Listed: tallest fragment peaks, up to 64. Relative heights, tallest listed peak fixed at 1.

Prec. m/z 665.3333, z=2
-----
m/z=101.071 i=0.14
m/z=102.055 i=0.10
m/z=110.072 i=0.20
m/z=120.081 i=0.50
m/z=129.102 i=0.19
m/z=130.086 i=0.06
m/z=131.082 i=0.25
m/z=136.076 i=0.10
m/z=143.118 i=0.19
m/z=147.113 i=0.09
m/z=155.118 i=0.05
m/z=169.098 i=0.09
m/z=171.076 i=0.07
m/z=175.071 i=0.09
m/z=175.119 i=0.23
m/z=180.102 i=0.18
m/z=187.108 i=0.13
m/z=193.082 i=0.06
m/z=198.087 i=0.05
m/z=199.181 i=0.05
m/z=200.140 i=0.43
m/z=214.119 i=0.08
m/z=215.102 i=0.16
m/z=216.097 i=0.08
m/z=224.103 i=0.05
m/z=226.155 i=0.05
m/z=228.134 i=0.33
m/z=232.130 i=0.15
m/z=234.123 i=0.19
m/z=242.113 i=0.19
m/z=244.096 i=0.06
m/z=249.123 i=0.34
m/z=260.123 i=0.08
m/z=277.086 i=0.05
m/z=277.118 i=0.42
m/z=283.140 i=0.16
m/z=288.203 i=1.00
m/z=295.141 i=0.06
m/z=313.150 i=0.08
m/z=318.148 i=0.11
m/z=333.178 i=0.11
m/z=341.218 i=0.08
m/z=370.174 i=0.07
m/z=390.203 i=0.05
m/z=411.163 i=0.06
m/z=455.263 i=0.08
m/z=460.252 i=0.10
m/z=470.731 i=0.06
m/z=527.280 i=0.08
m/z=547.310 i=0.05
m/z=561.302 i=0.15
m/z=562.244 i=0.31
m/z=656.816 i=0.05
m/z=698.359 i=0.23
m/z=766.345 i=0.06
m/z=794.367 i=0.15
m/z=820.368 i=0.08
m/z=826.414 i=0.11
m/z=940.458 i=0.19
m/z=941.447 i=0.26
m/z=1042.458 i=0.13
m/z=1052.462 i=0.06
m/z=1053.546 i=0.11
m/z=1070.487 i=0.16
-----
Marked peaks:
| m/z | ion |
|---|---|
| 101.071 | imm Q |
| 102.055 | imm E |
| 110.072 | imm H |
| 120.081 | imm F |
| 175.119 | y1 |
| 200.140 | internal IN-28 |
| 228.134 | internal IN |
| 249.123 | a2 |
| 277.118 | b2 |
| 288.203 | y2 |
| 390.203 | b3 |
| 411.163 | internal HTGD |
| 460.252 | y4 |
| 470.731 | y8(2+) |
| 527.280 | y9(2+) |
| 561.302 | y5 |
| 656.816 | precursor-17(2+) |
| 698.359 | y6 |
| 826.414 | y7 |
| 940.458 | y8 |
| 1042.458 | b9 |
| 1053.546 | y9 |
Possible identities:
- FEINQHTGDLR (99%)
Precursor error: +3.6 ppm; Cleavages seen: 8 of 10; Organism: Homo sapiens

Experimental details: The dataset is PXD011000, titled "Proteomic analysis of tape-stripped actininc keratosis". Sample source (organism): Homo sapiens. Sample conditions: material: skin stratum corneum (tape strip); clinical group: actinic keratosis lesion. Cleavage enzyme: trypsin. The peptide ions were fragmented by HCD; the mass spectrometer was Q Exactive.